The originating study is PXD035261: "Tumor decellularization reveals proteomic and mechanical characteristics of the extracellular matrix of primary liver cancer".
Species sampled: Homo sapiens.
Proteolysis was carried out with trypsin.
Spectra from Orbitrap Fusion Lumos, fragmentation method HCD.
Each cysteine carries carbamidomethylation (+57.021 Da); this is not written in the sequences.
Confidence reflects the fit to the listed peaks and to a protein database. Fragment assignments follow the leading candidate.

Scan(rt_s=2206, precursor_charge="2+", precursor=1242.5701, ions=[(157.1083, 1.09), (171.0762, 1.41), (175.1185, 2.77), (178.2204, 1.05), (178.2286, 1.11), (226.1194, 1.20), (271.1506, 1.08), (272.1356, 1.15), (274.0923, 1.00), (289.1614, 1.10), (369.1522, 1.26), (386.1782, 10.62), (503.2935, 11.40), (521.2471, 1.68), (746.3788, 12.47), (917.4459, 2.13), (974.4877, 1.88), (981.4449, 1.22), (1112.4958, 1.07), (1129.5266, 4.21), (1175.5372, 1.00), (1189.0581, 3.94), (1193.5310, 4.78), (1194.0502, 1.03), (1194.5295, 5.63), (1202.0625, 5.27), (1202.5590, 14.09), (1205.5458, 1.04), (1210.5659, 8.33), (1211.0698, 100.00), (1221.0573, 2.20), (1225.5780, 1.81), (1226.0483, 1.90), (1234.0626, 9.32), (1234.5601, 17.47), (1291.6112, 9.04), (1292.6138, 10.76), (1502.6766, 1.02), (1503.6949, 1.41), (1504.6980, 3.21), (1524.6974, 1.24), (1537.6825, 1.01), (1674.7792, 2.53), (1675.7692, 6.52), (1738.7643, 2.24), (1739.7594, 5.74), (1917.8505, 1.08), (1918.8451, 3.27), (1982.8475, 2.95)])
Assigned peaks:
175.1185 → y1+ +R
289.1614 → y2+ +N
503.2935 → y4+ +TI
746.3788 → y6+ +QD
974.4877 → y8+ +ID
1291.6112 → y11+ +STE
1503.6949 → y13+ +PD
271.1506 → b2+ +RN
386.1782 → b3+ +D
981.4449 → b8+
1193.5310 → b10+ +PD
1738.7643 → b15+
157.1083 → y1-H2O+
272.1356 → y2-NH3+
369.1522 → b3-NH3+
917.4459 → b8-CH4SO+
1129.5266 → b10-CH4SO+
1917.8505 → b17-CH4SO+
1210.5659 → parent-CH4SO++
1234.0626 → parent-NH3++
1194.5295 → b10+ 13C
1234.5601 → parent-NH3++ 13C
1292.6138 → y11+ 13C
Call: RNDYATM[Oxidation]LPDSTEIDQDTINR
Assignment confidence: probable
Modified residues: oxidation on M7 | Chemical formula: C101H162N30O41S | Calculated mass: 2483.1234 Da | Precursor mass error: +0.9 ppm | Backbone bonds with an ion: 9 of 20 | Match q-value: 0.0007 | Protein match: Collagen alpha-2(VI) chain (COL6A2, P12110) | Order not fixed by the main ion series: R1-N2, Y4-L8, P9-D10, S11-E13, I14-D15, Q16-D17, T18-I19